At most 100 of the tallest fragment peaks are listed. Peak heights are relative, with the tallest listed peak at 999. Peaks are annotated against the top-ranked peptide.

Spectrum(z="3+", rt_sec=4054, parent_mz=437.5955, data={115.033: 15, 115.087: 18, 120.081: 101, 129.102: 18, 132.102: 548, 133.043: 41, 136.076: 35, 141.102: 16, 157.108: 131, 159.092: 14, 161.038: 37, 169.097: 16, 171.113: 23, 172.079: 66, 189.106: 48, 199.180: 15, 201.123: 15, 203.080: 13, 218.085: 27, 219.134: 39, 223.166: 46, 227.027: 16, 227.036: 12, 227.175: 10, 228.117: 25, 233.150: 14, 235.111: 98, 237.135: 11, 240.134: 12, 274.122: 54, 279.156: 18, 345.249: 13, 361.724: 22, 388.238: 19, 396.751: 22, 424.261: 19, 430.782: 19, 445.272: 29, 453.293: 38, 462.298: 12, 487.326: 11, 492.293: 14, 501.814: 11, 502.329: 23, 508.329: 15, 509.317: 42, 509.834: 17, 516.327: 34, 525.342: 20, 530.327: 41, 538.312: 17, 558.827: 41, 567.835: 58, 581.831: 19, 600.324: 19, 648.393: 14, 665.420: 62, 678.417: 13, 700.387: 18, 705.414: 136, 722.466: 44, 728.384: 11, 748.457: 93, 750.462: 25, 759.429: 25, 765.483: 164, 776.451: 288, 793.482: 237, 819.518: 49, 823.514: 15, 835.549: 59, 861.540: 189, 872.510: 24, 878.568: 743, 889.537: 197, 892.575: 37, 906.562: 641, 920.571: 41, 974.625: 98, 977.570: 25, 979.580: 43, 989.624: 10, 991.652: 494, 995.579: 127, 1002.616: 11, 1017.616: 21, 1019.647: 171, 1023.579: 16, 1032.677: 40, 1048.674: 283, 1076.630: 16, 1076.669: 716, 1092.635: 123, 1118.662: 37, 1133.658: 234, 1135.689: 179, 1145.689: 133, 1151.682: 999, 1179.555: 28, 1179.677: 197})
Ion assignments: y1 (132.10) | y2 (235.11) | b2-NH3 (237.14) | int. PAA (240.13) | y3-H2O (274.12) | b7^2 (361.72) | b8-H2O^2 (388.24) | b9-NH3^2 (445.27) | b5-NH3 (492.29) | b10-NH3^2 (501.81) | b5 (509.32) | b11-NH3^2 (530.33) | b12-NH3^2 (581.83) | b6-NH3 (648.39) | b6 (665.42) | b7-NH3 (705.41) | a8 (765.48) | b8-NH3 (776.45) | b8 (793.48) | a9 (878.57) | b9-NH3 (889.54) | b9 (906.56) | a10 (991.65) | b10-NH3 (1002.62) | b10 (1019.65) | a11 (1048.67) | b11 (1076.67) | a12 (1151.68) | b12 (1179.68)
Match: RPAALRGALLGCL [confident, 99%]
Precursor mass error: -0.4 ppm; Matched intensity: 68%; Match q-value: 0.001; Precursor neutral mass: 1309.765 Da

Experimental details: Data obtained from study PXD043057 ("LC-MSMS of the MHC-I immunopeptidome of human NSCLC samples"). The analysed material came from Homo sapiens. The peptides went into the measurement without being digested by a protease. Analysis was carried out on orbitrap.